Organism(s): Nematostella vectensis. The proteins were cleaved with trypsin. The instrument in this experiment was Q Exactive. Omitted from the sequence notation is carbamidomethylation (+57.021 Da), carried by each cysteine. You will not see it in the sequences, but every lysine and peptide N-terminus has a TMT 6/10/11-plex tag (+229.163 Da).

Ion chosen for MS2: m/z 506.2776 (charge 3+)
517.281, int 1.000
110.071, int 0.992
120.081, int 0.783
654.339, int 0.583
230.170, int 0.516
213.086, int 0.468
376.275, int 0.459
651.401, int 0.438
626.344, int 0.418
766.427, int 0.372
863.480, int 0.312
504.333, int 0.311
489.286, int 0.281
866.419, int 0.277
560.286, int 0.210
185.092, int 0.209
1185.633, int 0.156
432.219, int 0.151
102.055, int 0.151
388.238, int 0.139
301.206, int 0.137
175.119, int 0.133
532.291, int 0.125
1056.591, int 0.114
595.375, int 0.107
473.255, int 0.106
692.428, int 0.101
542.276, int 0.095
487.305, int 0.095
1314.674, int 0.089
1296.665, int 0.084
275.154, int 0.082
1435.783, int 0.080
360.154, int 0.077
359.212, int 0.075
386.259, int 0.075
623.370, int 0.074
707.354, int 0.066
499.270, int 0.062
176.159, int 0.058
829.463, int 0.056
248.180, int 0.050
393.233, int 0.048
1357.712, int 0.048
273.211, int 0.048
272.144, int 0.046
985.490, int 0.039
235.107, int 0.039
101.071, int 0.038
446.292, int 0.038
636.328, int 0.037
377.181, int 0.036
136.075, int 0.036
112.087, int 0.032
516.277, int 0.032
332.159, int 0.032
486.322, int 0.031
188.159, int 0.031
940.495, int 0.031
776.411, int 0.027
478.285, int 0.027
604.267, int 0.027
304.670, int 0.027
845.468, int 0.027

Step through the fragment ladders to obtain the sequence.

Precursor (3+) at m/z 506.2776: neutral mass 1515.811 Da.

y ions: C-terminus first, starting mass water plus a proton (19.018):
y1 376.275: +357.257 = K(+229.16)
y2 504.333: +128.058 = Q
y3 651.401: +147.068 = F
y4 766.427: +115.026 = D
y5 863.480: +97.053 = P
Last y -> MH+ (whole peptide): 653.34 = a gap, not read here

b ions, from the N-terminus, starting at a proton (1.007):
b1 301.206: +300.199 = A with the terminal +229.16
b2 388.238: +87.032 = S
b3 517.281: +129.043 = E
b4 654.339: +137.058 = H
b6 866.419: +212.080 = possibly D + P (order not shown)
From the last b ion to the whole peptide (MH+, less water): 632.39 = a gap, not read here

Matched to ASEHPDFQK, 1515.809 Da calc.

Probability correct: 99%
Explained peaks:
y(1) +K	376.275
y(2) +Q	504.333
y(3) +F	651.401
y(4) +D	766.427
y(5) +P	863.480
b(1) +A	301.206
b(2) +S	388.238
b(3) +E	517.281
b(4) +H	654.339
b(6) +PD	866.419
y(2)-H2O	486.322
y(2)-NH3	487.305
y(5)-H2O	845.468
b(3)-H2O	499.270
b(4)-H2O	636.328
a(1)	273.211
a(3)	489.286
a(4)	626.344
PD-CO internal	185.092
PD internal	213.086
PDF internal	360.154
imm. Q	101.071
imm. E	102.055
imm. H	110.071
imm. F	120.081
tag ion	230.170